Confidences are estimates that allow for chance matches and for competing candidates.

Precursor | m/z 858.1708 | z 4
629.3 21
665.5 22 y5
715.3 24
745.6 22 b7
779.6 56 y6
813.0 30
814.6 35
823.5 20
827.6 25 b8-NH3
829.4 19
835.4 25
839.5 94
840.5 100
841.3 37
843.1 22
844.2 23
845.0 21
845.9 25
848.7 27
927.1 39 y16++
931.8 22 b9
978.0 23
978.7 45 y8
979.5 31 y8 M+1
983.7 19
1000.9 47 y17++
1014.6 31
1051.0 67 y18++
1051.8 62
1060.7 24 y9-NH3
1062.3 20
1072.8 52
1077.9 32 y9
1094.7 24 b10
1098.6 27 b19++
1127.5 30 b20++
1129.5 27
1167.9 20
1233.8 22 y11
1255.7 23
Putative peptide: LIMNSDAVSYYATFDNYQVGVVQANYIIEK picked at isotope +1
Chance of being right: 55%
Not ruled out: LIMNSDAVSYYATFDNYQ[Deamidated]VGVVQANYIIEK, probability 15%; LIMNSDAVSYYATFDN[Deamidated]YQVGVVQANYIIEK, probability 10%; another sequence or form, probability 20%
Protein's organism: Butyrivibrio fibrisolvens

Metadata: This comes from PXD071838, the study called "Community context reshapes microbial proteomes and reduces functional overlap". The peptides come from proteins digested with trypsin. Fragmented by CID. Low-resolution MS/MS; allow 0.5 m/z on fragment masses.